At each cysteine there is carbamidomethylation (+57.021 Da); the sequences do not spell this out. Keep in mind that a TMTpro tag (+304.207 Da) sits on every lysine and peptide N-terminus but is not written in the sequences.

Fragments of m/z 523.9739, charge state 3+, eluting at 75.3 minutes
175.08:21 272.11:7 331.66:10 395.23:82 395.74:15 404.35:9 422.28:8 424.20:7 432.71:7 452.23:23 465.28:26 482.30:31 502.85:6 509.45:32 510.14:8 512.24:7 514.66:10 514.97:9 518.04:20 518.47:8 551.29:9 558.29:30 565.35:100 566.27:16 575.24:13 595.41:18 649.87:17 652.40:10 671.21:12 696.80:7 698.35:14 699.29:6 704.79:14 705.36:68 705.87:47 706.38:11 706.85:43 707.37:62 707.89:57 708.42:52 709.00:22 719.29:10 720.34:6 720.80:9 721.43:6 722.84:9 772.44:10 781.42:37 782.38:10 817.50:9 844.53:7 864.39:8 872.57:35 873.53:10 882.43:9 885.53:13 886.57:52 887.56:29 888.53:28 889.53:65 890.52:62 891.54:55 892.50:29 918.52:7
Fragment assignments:
175.08 y1
272.11 y2
395.23 y6^2
404.35 b1
432.71 b5-H2O^2
510.14 y8^2
518.04 prec-H2O^3
551.29 b2
558.29 y4-NH3
575.24 y4
649.87 b8^2
652.40 b3
698.35 b9^2
781.42 b4
782.38 b4 iso1
864.39 b5-H2O
882.43 b5
918.52 y7
Top candidate: VFTETIFRPR
Estimated confidence: 0.99
Mods: only the fixed ones; Intensity explained: 21%; Protein: Transcriptional regulator, TetR family (KY5_0881c, A0A291Q2F0); Protein's organism: Streptomyces formicae; Residues whose order the peaks leave open: F7-R8

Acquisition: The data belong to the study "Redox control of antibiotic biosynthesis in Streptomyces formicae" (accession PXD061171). The material is from Streptomyces formicae. Sample conditions: material: whole-cell biomass; medium: SFM agar; time: 5 days growth. Protein cleavage by trypsin. The instrument was Orbitrap Eclipse, and the fragmentation method was CID. Fragments were measured at unit resolution, so match them within 0.5 m/z.